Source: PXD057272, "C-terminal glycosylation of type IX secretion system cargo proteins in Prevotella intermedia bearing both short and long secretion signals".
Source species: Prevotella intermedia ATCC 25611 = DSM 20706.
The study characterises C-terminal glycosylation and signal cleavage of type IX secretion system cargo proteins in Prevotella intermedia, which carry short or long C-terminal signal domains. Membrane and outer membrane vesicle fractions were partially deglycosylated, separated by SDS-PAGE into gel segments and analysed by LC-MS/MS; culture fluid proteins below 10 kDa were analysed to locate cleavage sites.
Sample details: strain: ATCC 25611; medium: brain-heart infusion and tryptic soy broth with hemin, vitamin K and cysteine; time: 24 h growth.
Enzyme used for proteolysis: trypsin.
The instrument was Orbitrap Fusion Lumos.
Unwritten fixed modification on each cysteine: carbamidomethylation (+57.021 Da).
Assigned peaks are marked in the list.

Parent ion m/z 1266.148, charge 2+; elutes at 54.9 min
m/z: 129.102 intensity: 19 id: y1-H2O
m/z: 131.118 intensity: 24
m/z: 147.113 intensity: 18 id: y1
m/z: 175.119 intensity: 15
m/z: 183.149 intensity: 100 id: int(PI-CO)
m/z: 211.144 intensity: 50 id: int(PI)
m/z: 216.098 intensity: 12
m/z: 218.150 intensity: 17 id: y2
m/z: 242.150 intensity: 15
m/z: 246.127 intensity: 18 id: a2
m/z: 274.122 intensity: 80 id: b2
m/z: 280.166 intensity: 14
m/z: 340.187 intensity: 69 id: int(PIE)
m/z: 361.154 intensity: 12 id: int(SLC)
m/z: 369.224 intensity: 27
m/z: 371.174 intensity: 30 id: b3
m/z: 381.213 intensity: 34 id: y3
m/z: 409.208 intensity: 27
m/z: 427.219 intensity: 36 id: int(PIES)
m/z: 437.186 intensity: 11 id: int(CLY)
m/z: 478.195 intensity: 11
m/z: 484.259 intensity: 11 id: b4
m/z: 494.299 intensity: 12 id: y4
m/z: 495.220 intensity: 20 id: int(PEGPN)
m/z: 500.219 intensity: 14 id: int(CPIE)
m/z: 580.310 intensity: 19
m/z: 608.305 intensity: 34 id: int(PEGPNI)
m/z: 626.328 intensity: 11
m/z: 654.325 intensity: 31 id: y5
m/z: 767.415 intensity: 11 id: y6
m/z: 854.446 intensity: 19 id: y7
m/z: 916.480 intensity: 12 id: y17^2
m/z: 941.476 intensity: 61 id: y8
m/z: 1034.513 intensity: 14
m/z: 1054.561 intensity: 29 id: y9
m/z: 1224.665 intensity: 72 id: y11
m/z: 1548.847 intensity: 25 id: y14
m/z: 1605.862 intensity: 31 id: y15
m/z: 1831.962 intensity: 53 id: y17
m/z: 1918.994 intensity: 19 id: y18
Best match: LCPIESPEGPNIGLISSLCLYAK
Confidence: 99%
Theoretical neutral mass: 2530.2811 Da | Bond coverage: 17 of 22 | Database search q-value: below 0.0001 | Source protein: DNA-directed RNA polymerase (rpoB, K4LMZ7) | Species: Prevotella intermedia | Measured neutral mass: 2530.281 Da | Stretches of unproven order: L1-C2, P7-E8, P10-I12, G13-L14